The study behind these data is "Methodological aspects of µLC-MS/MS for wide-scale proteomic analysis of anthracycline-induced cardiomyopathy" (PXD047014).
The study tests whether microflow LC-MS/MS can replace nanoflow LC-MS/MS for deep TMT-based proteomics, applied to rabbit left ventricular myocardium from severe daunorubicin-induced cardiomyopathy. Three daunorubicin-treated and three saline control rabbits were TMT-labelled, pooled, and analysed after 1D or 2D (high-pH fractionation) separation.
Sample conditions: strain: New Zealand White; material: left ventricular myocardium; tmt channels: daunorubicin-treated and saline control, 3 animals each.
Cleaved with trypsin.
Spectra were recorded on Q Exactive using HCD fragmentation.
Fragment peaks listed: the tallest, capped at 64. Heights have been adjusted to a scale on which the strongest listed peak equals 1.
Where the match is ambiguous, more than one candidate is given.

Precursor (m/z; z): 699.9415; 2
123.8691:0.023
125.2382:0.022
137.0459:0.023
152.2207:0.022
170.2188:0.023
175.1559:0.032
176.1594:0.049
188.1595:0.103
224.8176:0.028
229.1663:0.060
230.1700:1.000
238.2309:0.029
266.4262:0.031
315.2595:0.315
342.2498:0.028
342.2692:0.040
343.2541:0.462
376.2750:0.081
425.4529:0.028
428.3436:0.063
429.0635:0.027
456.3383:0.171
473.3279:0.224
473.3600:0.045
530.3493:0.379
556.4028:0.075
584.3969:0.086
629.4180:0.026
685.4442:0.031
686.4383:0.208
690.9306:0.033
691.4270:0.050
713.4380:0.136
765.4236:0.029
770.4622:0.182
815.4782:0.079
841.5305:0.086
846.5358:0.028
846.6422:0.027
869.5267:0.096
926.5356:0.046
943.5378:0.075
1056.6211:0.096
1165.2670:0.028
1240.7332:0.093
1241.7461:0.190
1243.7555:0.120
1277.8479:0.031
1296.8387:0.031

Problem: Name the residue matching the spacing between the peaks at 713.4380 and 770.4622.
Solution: Observed difference: 57.0242. Matching residue: glycine (G). Residue mass: 57.0215.

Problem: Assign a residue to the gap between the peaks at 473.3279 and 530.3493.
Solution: For a gap of 57.0214, the match is glycine (G), with residue mass 57.0215.

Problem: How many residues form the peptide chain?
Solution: 9 residues long.

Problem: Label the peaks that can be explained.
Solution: 376.2750 y1+ +K[TMT6plex] | 473.3279 y2+ +P | 530.3493 y3+ +G | 629.4180 y4+ +V | 686.4383 y5+ +G | 815.4782 y6+ +E | 943.5378 y7+ +Q | 1056.6211 y8+ +L | 343.2541 b1+ +[TMT6plex]-I | 456.3383 b2+ +L | 584.3969 b3+ +Q | 713.4380 b4+ +E | 770.4622 b5+ +G | 869.5267 b6+ +V | 315.2595 a1+ | 428.3436 a2+ | 556.4028 a3+ | 685.4442 a4+ | 841.5305 a6+ | 690.9306 precursor-H2O++ | 691.4270 precursor-NH3++ | 230.1700 whole tag

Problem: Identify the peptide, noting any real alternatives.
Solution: [TMT6plex]-ILQEGVGPK[TMT6plex] (0.99)